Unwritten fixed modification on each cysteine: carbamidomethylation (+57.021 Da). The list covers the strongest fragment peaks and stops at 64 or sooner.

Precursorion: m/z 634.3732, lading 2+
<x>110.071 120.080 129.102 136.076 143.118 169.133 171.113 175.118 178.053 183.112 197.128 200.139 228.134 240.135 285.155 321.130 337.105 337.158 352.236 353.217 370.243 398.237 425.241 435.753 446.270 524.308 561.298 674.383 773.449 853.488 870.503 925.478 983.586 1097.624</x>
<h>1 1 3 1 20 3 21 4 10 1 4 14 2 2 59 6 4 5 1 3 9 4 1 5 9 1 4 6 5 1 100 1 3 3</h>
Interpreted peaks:
* 175.12 = y1 +R
* 446.27 = y4 +VAT
* 561.30 = y5 +D
* 674.38 = y6 +I
* 773.45 = y7 +V
* 870.50 = y8 +P
* 435.75 = y8++
* 983.59 = y9 +I
* 1097.62 = y10 +N
* 171.11 = b2 +GI
* 285.16 = b3 +N
* 398.24 = b4 +I
* 143.12 = a2
* 370.24 = a4
* 169.13 = int PV-CO
* 197.13 = int PV
* 200.14 = int IN-CO
* 228.13 = int IN
* 425.24 = int PVID
* 524.31 = int PVIDV
Top candidate: GINIPVIDVATR
Conf.: firm, 99%
Mods: none
Molecular formula: C56H98N16O17
Bonds covered: 8 of 11
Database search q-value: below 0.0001
Organism: Amycolatopsis mediterranei
Measured neutral mass: 1266.732 Da

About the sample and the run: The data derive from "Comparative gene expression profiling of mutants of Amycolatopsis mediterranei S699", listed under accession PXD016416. Sample from Amycolatopsis mediterranei S699. Sample details: material: cells. The protease here was trypsin. The data come from Q Exactive.